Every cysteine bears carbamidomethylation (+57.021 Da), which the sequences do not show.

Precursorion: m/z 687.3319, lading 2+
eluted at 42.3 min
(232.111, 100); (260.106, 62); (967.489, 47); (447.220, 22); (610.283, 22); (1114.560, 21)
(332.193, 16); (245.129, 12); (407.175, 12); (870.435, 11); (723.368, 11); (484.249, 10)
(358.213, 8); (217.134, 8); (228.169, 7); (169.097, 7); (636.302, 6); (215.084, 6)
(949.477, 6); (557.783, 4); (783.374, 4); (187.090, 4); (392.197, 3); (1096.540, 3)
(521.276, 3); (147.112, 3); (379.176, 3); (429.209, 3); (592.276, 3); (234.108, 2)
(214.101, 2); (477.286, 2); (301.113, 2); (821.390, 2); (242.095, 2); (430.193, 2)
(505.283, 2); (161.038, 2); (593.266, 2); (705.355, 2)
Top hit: CVFPFIYN(deam)GQK
How sure: 99%
PTMs: deamidation on N8 | Elemental formula: C65H92N14O17S | Monoisotopic mass: 1372.6486 Da | Precursor mass error: +0.5 ppm | Explained intensity: 88% | Precursor neutral mass: 1372.649 Da
Marked peaks: 232.111 a2, 260.106 b2, 967.489 y8, 447.220 y4, 610.283 y5, 1114.560 y9, 332.193 y3, 245.129 internal FP, 407.175 b3, 870.435 y7, 723.368 y6, 484.249 y8++, 358.213 internal PFI, 217.134 internal FP-CO, 636.302 internal PFIYN(deam), 557.783 y9++, 392.197 internal FPF, 521.276 internal PFIY, 147.112 y1, 379.176 a3, 429.209 y4-H2O, 301.113 internal N(deam)GQ, 242.095 b2-H2O, 430.193 y4-NH3, 505.283 internal FPFI

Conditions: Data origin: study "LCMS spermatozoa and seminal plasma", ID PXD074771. In terms of species, the sample is from Equus caballus. Conditions of this sample: material: spermatozoa (semen pellet). Digestion of the proteins employed trypsin. MS instrument: Q Exactive HF | fragmentation: HCD.